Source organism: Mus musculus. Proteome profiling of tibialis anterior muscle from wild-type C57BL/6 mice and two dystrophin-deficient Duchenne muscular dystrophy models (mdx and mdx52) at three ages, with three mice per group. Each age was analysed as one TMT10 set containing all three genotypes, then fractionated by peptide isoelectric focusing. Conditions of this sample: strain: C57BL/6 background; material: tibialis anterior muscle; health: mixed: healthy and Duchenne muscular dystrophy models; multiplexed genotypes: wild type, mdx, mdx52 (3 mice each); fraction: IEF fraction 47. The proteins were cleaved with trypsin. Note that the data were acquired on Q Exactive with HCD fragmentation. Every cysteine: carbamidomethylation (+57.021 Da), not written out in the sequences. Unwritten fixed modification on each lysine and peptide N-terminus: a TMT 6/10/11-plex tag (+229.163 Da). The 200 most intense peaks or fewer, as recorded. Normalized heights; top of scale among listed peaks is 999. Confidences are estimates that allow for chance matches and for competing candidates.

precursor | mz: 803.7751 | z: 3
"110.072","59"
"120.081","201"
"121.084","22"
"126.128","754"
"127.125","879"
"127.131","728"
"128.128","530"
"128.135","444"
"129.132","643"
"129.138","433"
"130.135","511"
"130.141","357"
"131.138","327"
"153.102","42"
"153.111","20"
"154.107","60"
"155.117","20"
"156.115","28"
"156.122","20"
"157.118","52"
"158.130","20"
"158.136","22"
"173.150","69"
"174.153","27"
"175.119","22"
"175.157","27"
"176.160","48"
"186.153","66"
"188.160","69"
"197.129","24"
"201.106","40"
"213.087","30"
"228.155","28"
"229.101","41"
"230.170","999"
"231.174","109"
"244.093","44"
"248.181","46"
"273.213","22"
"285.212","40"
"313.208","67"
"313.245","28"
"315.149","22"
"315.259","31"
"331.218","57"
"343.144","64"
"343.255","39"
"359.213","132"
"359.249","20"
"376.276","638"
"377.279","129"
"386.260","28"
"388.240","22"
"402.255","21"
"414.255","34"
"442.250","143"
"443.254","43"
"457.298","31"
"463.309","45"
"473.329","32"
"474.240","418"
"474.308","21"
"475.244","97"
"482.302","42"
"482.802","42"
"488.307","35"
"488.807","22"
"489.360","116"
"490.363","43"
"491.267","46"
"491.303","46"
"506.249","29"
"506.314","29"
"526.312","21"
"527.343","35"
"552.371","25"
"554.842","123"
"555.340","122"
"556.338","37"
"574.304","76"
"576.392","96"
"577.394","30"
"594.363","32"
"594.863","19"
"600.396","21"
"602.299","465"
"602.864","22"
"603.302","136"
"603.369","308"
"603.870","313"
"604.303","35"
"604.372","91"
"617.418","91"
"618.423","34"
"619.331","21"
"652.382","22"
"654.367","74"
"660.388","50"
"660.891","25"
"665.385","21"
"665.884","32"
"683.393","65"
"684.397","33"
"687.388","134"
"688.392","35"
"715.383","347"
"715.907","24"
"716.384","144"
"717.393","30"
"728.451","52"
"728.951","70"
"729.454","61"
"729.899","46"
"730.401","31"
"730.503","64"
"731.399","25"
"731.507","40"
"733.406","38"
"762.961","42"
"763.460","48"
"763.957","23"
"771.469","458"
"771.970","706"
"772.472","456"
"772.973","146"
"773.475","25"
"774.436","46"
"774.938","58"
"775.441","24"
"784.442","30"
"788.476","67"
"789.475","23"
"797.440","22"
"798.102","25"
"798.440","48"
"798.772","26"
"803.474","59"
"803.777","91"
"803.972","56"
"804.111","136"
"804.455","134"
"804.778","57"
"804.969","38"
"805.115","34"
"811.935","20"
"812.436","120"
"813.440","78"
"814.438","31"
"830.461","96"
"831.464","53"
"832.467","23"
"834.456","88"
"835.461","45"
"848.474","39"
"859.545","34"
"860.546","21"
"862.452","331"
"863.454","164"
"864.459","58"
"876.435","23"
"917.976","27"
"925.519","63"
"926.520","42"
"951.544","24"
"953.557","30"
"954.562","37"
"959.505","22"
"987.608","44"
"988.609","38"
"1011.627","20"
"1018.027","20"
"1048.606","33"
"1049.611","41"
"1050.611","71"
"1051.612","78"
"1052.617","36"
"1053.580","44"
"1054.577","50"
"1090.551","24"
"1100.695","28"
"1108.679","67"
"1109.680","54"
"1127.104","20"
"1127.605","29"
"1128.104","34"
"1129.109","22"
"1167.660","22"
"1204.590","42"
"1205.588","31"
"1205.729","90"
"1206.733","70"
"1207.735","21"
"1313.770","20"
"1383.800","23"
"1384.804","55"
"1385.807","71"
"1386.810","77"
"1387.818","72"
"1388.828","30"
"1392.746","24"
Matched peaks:
  376.28 y1
  491.30 y2
  654.37 y3
  1011.63 y4
  506.31 y4(2+)
  1108.68 y5
  554.84 y5(2+)
  1205.73 y6
  603.37 y6(2+)
  660.39 y7(2+)
  774.44 y9(2+)
  359.21 b1
  474.24 b2
  602.30 b3
  715.38 b4
  862.45 b5
  959.51 b6
  1090.55 b7
  1204.59 b8
  359.25 y1-NH3
  594.36 y6-H2O(2+)
  331.22 a1
  574.30 a3
  687.39 a4
  834.46 a5
  798.10 prec-NH3(3+)
  803.78 prec(3+)
  343.14 int PMN
  552.37 int PPK
  733.41 int PKYD
  830.46 int PPKYD
  120.08 Imm-F
  230.17 cleaved tag
  126.13 reporter ion
  127.13 reporter ion
  127.13 reporter ion
  128.13 reporter ion
  128.14 reporter ion
  129.13 reporter ion
  129.14 reporter ion
  130.14 reporter ion
  130.14 reporter ion
  131.14 reporter ion
  121.08 Imm-F iso1
  231.17 cleaved tag iso1
  377.28 y1 iso1
  475.24 b2 iso1
  555.34 y5(2+) iso1
  594.86 y6-H2O(2+) iso1
  603.30 b3 iso1
  603.87 y6(2+) iso1
  604.30 b3 iso2
  604.37 y6(2+) iso2
  660.89 y7(2+) iso1
  688.39 a4 iso1
  716.38 b4 iso1
  717.39 b4 iso2
  774.94 y9(2+) iso1
  775.44 y9(2+) iso2
  798.44 prec-NH3(3+) iso1
  798.77 prec-NH3(3+) iso2
  804.11 prec(3+) iso1
  831.46 int PPKYD iso1
  832.47 int PPKYD iso2
  835.46 a5 iso1
  863.45 b5 iso1
  864.46 b5 iso2
  1109.68 y5 iso1
  1205.59 b8 iso1
  1206.73 y6 iso1
  1207.74 y6 iso2
Sequence: EDQIFPMNPPKYDK (confident, 99%)
Mods: only the fixed ones | Chemical formula: C102[13C]12H176N21[15N]3O30S | Monoisotopic mass: 2408.3019 Da | Mass error: +0.7 ppm | Bonds covered: 13 of 13 | Source protein: Myosin-2 (Myh2, G3UW82) | Position in protein: 74-87 | Residues whose order the peaks leave open: none
Looks chimeric with: M[Oxidation]ELQEIQLK (2+), giving y2 489.36, b2 506.25, y3 617.42, b3 619.33, y4 730.50, y5 859.55, b5 876.44, y6 987.61, y7 1100.70